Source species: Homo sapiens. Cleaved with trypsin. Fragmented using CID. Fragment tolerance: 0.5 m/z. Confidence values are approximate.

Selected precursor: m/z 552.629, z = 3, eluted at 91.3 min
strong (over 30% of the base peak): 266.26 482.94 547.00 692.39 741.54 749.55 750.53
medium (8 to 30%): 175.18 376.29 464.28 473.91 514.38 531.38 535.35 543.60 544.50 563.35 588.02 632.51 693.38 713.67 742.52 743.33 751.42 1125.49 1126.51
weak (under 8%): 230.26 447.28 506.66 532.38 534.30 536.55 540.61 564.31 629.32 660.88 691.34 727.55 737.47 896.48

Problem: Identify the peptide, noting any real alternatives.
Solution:
- [TMT6plex]-YAVEGFNDSLRR (prob. 99%)

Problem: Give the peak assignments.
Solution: 175.18 y1, 266.26 y4²⁺, 447.28 b2-NH3, 464.28 b2, 473.91 y8-H2O²⁺, 482.94 y8²⁺, 514.38 y4-NH3, 531.38 y4, 535.35 a3, 563.35 b3, 564.31 b3 13C, 588.02 y10-H2O²⁺, 629.32 y5-NH3, 632.51 y11²⁺, 692.39 b4, 693.38 b4 13C, 741.54 b11²⁺, 749.55 b5, 896.48 b6, 1125.49 b8, 1126.51 b8 13C

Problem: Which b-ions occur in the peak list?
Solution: b2, b3, b4, b5, b6, b8 and b11.